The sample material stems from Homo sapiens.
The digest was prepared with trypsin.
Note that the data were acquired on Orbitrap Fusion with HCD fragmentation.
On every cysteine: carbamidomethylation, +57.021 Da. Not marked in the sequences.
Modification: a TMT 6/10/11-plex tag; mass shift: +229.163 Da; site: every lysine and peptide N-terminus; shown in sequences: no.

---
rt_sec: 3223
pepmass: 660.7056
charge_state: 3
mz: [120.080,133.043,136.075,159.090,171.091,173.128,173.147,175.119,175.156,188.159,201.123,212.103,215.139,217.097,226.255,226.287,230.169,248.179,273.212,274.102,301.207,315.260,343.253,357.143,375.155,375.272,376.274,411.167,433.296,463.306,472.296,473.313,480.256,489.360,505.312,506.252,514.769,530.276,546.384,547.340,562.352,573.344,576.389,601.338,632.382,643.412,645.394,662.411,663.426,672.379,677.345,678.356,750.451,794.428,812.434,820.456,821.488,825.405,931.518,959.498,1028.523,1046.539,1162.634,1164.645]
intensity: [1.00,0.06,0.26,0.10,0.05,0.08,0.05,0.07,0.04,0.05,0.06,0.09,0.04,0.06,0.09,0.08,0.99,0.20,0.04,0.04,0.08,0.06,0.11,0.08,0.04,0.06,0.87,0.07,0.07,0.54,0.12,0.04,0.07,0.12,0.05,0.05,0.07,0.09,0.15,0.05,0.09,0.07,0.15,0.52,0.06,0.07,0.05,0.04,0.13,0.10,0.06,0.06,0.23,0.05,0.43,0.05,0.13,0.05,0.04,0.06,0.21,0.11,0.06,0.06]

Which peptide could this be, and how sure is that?
LEEPNFSLASSISK [99%]

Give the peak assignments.
120.080,Imm-F
173.128,SL-CO internal
201.123,SL internal
212.103,PN internal
230.169,whole tag
315.260,a1
343.253,b1
376.274,y1
463.306,y2
472.296,b2
573.344,a3
576.389,y3
601.338,b3
663.426,y4
750.451,y5
794.428,b5-H2O
812.434,b5
821.488,y6
959.498,b6
1028.523,b7-H2O
1046.539,b7

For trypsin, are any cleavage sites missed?
Missed sites: 0.

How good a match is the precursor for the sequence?
The error is -1.6 ppm relative to the theoretical m/z of 660.7066.

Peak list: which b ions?
b1, b2, b3, b5, b6 and b7.